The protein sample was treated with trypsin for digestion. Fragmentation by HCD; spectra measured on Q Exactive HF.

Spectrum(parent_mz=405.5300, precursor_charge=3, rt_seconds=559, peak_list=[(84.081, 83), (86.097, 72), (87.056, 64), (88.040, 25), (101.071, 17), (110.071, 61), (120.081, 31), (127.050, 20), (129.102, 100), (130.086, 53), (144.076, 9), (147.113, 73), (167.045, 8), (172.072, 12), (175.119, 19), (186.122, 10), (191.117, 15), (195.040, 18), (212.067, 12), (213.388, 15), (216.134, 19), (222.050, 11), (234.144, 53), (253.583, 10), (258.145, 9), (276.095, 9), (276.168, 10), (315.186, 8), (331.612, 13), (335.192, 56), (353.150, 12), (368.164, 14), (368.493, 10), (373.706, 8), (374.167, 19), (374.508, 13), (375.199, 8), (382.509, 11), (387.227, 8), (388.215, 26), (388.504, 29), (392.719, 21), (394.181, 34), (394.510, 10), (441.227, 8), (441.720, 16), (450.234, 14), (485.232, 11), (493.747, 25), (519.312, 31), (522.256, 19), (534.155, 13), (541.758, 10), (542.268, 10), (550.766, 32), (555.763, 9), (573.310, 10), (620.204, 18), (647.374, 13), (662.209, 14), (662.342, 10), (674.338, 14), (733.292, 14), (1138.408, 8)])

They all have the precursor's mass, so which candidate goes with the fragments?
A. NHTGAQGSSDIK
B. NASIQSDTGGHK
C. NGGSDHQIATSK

Option: C; peptide: NGGSDHQIATSK.

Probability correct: 0.99
Peak annotations: 129.102 [y(1)-H2O] | 84.081 [imm. K-NH3] | 147.113 [y(1)] | 86.097 [imm. L/I] | 87.056 [a(1)] | 110.071 [imm. H] | 335.192 [y(3)] | 234.144 [y(2)] | 130.086 [y(1)-NH3] | 550.766 [y(11)++] | 519.312 [y(5)] | 388.215 [y(4)-H2O] | 493.747 [y(9)++] | 88.040 [imm. D] | 392.719 [y(7)++] | 216.134 [y(2)-H2O] | 522.256 [y(10)++] | 101.071 [imm. Q] | 441.720 [y(8)-NH3++] | 450.234 [y(8)++] | 647.374 [y(6)] | 172.072 [b(2)] | 212.067 [b(3)-NH3] | 485.232 [y(9)-NH3++] | 541.758 [y(11)-H2O++] | 276.095 [b(6)-NH3++] | 144.076 [a(2)] | 441.227 [y(8)-H2O++] | 315.186 [y(6)-H2O++]